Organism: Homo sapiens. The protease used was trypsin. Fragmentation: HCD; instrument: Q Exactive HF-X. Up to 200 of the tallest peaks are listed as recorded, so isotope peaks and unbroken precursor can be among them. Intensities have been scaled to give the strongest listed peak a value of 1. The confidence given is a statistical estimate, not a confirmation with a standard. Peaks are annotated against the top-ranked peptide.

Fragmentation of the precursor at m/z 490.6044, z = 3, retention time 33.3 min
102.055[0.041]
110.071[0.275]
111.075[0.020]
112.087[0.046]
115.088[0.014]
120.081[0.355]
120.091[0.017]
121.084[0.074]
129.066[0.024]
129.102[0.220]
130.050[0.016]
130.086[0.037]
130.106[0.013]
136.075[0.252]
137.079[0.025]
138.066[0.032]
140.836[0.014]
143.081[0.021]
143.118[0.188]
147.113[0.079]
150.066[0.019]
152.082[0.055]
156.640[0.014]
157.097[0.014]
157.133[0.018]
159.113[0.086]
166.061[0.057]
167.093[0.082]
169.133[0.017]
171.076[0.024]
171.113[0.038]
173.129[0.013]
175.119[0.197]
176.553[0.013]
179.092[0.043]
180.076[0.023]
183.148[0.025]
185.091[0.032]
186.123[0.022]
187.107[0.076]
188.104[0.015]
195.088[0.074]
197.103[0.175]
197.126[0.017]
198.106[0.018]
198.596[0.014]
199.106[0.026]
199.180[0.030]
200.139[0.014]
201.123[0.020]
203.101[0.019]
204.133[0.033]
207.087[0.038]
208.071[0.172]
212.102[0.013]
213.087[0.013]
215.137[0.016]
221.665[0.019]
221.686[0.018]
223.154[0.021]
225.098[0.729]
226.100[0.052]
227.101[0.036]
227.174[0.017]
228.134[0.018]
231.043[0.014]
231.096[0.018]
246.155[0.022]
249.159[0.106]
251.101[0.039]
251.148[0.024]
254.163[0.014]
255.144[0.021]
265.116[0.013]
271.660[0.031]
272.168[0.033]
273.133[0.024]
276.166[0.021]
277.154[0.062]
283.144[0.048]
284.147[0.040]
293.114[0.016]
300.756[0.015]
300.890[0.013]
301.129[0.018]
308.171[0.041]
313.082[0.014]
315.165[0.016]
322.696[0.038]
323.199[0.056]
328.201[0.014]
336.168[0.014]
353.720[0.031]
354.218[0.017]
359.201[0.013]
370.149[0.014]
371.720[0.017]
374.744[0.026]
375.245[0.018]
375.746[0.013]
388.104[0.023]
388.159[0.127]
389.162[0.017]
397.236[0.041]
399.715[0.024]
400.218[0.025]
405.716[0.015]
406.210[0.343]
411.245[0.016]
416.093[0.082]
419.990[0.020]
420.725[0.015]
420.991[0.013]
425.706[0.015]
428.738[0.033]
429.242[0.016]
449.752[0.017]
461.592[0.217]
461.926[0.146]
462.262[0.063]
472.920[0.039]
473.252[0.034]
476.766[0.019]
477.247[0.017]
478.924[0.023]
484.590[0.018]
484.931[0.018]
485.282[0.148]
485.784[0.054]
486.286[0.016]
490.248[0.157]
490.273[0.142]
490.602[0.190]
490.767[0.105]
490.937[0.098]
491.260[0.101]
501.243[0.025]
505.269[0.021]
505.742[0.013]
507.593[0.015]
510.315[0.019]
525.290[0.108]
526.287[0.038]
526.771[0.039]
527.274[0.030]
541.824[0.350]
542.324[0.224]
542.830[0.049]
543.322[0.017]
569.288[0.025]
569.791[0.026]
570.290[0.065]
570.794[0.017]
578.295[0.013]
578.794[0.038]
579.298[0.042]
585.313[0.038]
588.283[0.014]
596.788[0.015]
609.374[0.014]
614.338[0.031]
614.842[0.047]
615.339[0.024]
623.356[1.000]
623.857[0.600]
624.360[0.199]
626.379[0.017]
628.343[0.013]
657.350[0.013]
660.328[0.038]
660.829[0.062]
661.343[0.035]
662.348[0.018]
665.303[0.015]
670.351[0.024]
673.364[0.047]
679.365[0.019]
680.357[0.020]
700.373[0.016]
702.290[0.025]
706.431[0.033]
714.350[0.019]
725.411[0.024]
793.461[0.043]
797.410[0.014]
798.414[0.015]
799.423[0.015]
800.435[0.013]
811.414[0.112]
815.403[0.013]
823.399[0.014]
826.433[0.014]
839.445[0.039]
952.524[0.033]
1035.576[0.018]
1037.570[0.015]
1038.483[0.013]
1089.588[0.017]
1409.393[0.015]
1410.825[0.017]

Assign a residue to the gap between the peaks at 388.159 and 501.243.
The interval measures 113.084 and matches leucine or isoleucine (L/I), residue mass 113.084.

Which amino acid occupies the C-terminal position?
Arginine [R].

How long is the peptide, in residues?
Peptide length = 12 residues.

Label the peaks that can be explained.
y1 = 175.119, y4++ = 271.660, y5++ = 328.201, y6++ = 371.720, y7++ = 428.738, y8++ = 485.282, y9++ = 541.824, y10++ = 623.356, y11+++ = 461.592, b2 = 225.098, b3 = 388.159, b4 = 501.243, b5 = 614.338, b7 = 815.403, b10++ = 570.290, y4-NH3 = 525.290, y6-NH3 = 725.411, y7-NH3 = 839.445, y8-NH3 = 952.524, y8-NH3++ = 476.766, y10-NH3++ = 614.842, b2-H2O = 207.087, b3-H2O = 370.149, a2 = 197.103, a4 = 473.252, prec-H2O+++ = 484.590, prec-NH3+++ = 484.931, prec+++ = 490.602, int. SL-CO = 173.129, int. II-CO = 199.180, int. IN-CO = 200.139, int. SL = 201.123, int. PN = 212.102, int. II = 227.174, int. IN = 228.134, int. YI-CO = 249.159, int. HY-CO = 273.133, int. YI = 277.154, int. HY = 301.129, int. INS = 315.165, H immonium = 110.071, R-NH3 immonium = 112.087, Y immonium = 136.075, H immonium 13C = 111.075, Y immonium 13C = 137.079, a2 13C = 198.106, b2 13C = 226.100, b3 13C = 389.162, y7++ 13C = 429.242, y11+++ 13C = 461.926, y11+++ 13C2 = 462.262, y8++ 13C = 485.784, y8++ 13C2 = 486.286, prec+++ 13C = 490.937, y9++ 13C = 542.324, y9++ 13C2 = 542.830, b10++ 13C = 570.794, y10-NH3++ 13C = 615.339, y10++ 13C = 623.857, y10++ 13C2 = 624.360

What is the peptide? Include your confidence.
SHYIINSLPNRR
Conf.: 0.99